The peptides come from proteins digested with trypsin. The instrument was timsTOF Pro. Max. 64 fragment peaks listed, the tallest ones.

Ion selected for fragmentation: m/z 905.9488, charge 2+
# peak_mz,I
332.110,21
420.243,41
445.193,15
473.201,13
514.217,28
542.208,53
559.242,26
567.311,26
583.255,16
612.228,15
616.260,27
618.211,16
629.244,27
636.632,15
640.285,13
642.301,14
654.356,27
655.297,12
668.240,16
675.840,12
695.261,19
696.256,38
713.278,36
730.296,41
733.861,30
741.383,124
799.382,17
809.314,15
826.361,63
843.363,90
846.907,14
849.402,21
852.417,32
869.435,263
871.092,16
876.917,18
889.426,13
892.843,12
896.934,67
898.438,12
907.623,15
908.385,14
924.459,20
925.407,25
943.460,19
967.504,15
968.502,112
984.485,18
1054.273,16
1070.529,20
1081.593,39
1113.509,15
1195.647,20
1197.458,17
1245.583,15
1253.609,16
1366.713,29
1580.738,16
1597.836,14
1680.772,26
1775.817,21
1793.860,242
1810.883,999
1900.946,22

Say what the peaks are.
| m/z | ion |
|---|---|
| 420.243 | y4 |
| 567.311 | y5 +F |
| 654.356 | y6 +S |
| 741.383 | y7 +S |
| 869.435 | y8 +Q |
| 968.502 | y9 +V |
| 1081.593 | y10 +L |
| 1195.647 | y11 +N |
| 1366.713 | y13 +NG |
| 849.402 | y16²⁺ +TDD |
| 445.193 | b4 |
| 559.242 | b5 +N |
| 616.260 | b6 +G |
| 730.296 | b7 +N |
| 1070.529 | b10 +LVQ |
| 852.417 | y8-NH3 |
| 1680.772 | y16-NH3 |
| 542.208 | b5-NH3 |
| 713.278 | b7-NH3 |
| 826.361 | b8-NH3 |
| 924.459 | b9-H2O |
| 896.934 | precursor-H2O²⁺ |
| 1810.883 | precursor |
| 332.110 | internal TDD |

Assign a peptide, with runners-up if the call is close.
ITDDNGNLVQSSFSSVK
Conf.: confident, 99%

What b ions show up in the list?
b4, b5, b6, b7 and b10.

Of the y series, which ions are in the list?
y4, y5, y6, y7, y8, y9, y10, y11, y13 and y16.

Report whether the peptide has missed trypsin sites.
Zero missed sites.

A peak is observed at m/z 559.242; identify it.
m/z 559.242 is labelled b5, which refers to the first 5 residues (ITDDN), charge 1+.